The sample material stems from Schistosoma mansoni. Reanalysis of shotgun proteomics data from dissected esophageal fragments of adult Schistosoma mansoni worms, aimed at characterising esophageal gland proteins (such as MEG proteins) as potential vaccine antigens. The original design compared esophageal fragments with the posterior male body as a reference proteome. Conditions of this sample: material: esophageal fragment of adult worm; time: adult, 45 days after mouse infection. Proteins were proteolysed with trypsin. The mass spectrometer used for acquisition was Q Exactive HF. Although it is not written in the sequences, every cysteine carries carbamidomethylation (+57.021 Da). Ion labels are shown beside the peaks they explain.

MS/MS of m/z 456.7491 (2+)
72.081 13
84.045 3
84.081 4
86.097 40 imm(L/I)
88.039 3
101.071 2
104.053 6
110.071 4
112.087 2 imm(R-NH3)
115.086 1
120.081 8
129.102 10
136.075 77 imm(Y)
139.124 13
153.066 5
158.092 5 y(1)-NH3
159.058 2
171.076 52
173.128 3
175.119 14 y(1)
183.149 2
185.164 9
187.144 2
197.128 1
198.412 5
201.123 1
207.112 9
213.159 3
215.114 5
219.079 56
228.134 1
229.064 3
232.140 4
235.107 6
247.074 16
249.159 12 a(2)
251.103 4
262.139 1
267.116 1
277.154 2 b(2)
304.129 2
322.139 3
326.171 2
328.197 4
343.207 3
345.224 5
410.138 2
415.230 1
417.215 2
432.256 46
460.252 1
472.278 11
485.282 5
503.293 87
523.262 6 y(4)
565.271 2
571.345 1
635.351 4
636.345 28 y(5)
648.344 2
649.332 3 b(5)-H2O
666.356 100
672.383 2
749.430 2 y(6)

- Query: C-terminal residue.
  Arginine, written R.

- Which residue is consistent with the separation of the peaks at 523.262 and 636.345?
  A gap of 113.083 fits leucine or isoleucine (L/I), residue mass 113.084.

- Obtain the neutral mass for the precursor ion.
  911.484 Da, from (m/z − 1.00728) × 2.

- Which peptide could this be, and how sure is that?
  YILNYAR
Probability: 0.95
Looks chimeric with: DMYASLGR [z=2] - 232.140 (y(2)), 247.074 (b(2)), 345.224 (y(3)), 410.138 (b(3)), 432.256 (y(4)), 503.293 (y(5)), 666.356 (y(6))